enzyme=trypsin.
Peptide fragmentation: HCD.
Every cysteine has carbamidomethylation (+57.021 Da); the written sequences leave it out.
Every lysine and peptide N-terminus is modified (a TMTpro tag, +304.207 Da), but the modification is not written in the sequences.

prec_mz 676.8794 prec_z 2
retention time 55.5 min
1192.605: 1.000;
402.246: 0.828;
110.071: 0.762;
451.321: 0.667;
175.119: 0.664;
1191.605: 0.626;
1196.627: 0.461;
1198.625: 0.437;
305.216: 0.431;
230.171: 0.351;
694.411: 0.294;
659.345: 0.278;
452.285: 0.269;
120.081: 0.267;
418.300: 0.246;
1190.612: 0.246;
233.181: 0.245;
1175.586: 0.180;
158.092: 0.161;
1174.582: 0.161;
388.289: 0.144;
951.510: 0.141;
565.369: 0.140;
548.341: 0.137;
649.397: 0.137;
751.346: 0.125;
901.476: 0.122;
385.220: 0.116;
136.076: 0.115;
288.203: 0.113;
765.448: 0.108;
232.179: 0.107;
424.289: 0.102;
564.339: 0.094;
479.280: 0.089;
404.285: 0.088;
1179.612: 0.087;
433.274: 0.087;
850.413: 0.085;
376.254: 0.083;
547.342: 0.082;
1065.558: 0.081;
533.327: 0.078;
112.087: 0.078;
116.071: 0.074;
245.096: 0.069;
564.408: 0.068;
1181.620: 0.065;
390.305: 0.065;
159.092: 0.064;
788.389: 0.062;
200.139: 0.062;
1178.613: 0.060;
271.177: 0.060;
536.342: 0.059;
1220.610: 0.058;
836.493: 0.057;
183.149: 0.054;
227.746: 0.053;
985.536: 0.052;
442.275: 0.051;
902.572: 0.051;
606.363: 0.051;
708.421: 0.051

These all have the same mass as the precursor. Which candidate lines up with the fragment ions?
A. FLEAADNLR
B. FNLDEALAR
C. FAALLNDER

FLEAADNLR, candidate A. b and y ions matched in the spectrum: 13 for A, 3 for B and 3 for C.

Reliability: 99%
Interpreted peaks: imm R-NH3 = 112.087; imm F = 120.081; y1-NH3+ = 158.092; y1+ = 175.119; y2-NH3+ = 271.177; y2+ = 288.203; whole tag = 305.216; y3-NH3+ = 385.220; y3+ = 402.246; a1+ = 424.289; b1+ = 452.285; b2+ = 565.369; y6+ = 659.345; b3+ = 694.411; b4+ = 765.448; y7+ = 788.389; b5+ = 836.493; y8+ = 901.476; b6+ = 951.510; b7+ = 1065.558